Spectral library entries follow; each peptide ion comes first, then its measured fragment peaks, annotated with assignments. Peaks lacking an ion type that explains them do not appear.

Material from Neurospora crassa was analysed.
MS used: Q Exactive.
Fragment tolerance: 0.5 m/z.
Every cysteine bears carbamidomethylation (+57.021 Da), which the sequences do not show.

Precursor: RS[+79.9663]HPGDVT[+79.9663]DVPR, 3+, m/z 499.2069
110.1 | 42.7 "imm. H"
129.1 | 52.9 "a(1)"
157.1 | 9.7 "y(1)-H2O"
175.1 | 100.0 "y(1)"
226.1 | 12.1 "b(2)-H3PO4"
255.1 | 13.2 "y(2)-NH3"
272.2 | 36.8 "y(2)"
371.2 | 11.5 "y(3)"
468.2 | 11.2 "y(4)-H2O"
569.3 | 14.4 "y(5)-H3PO4"
615.3 | 15.2 "b(5)"
ID confidence: almost certain